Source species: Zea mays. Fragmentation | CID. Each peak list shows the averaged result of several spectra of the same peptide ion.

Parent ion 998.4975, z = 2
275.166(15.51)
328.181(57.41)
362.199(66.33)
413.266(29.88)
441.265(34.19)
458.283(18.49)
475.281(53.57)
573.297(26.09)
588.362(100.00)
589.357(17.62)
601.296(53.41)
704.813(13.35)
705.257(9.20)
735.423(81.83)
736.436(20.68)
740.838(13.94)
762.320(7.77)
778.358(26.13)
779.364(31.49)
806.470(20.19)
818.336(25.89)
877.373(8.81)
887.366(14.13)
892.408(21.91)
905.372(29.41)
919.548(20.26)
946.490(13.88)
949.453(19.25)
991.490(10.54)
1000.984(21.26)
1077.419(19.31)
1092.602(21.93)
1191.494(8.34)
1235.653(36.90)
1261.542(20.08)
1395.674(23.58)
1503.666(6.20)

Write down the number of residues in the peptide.
Peptide length = 18 residues.

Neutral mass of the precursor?
From (m/z − 1.00728) × 2 we get 1994.980 Da.

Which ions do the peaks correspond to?
275.166 y2
362.199 y3
475.281 y4
588.362 y5
735.423 y6
806.470 y7
919.548 y8
1235.653 y12
1395.674 y13
778.358 y14 2+
892.408 y16 2+
328.181 b3
441.265 b4
601.296 b5
818.336 b7
905.372 b8
1077.419 b10
1261.542 b12
887.366 b8-H2O
1503.666 b14-H2O
413.266 a4
573.297 a5
877.373 a8
589.357 y5 M+1
736.436 y6 M+1

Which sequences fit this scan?
VLDLC(cam)C(cam)GSGDLAFLLSQK - 99%

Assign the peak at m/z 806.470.
Assignment for m/z 806.470: y7, i.e. the last 7 residues (AFLLSQK), charge 1+.

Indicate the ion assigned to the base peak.
Identity of m/z 588.362: y5 - the last 5 residues (LLSQK), charge 1+.